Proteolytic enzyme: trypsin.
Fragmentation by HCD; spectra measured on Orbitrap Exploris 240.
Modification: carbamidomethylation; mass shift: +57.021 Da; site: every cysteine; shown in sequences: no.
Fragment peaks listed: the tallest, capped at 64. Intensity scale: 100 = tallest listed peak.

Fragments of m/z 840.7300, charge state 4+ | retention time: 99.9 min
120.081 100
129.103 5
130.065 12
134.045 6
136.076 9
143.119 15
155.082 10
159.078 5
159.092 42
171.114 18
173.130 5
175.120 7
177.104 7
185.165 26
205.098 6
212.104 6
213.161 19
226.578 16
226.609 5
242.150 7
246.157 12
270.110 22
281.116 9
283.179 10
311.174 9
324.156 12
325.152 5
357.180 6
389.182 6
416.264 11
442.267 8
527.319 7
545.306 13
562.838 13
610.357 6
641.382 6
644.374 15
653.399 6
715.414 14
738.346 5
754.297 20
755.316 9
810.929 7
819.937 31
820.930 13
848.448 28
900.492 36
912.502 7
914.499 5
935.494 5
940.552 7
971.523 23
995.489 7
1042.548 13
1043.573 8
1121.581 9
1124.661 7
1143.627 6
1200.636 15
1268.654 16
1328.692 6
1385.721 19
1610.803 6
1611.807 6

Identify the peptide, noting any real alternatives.
LVSAASVIAAGLAVGLASIGPGVGQGTAAGQAVEGIAR
Probability correct: 99%
Next best: none

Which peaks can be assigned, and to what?
m/z 175.120: y1
m/z 246.157: y2
m/z 416.264: y4
m/z 545.306: y5
m/z 644.374: y6
m/z 715.414: y7
m/z 900.492: y9
m/z 971.523: y10
m/z 1143.627: y12
m/z 1200.636: y13
m/z 1328.692: y14
m/z 1385.721: y15
m/z 819.937: y18^2+
m/z 848.448: y19^2+
m/z 213.161: b2
m/z 442.267: b5
m/z 940.552: b11
m/z 1124.661: b13
m/z 810.929: y18-H2O^2+
m/z 610.357: b7-H2O
m/z 185.165: a2
m/z 212.104: int GPG
m/z 242.150: int AGL
m/z 311.174: int GPGV
m/z 357.180: int AVEG

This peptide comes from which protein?
ATP synthase subunit c, chloroplastic (atpH, P56760), residues 4 to 41 (not unique: other genes encoding it, 1).

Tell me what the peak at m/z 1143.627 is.
What appears at m/z 1143.627 is y12, namely the last 12 residues (TAAGQAVEGIAR), charge 1+.

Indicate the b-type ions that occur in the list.
b2, b5, b11 and b13.